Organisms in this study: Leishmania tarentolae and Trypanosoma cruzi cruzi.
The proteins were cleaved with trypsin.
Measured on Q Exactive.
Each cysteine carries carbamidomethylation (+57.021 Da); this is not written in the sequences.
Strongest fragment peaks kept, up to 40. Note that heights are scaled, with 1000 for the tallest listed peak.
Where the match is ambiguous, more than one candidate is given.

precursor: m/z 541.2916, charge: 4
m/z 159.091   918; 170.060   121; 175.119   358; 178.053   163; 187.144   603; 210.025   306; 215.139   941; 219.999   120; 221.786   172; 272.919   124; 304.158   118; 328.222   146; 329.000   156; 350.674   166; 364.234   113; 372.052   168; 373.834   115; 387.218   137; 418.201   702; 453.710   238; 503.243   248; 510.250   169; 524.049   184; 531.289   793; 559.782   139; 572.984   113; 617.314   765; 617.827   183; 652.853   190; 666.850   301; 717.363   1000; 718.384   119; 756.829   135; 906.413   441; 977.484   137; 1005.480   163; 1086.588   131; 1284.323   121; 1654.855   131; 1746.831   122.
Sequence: TLLPKAPHEMDVIWLNER (very high)
Modifications: none
Calculated mass: 2161.1354 Da
Precursor mass error: +0.9 ppm
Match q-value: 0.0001
Assignments: 175.119 [y1+], 304.158 [y2+], 418.201 [y3+], 531.289 [y4+], 717.363 [y5+], 215.139 [b2+], 328.222 [b3+], 617.314 [b11++], 666.850 [b12++], 350.674 [y5-NH3++], 187.144 [a2+], 159.091 [imm. W]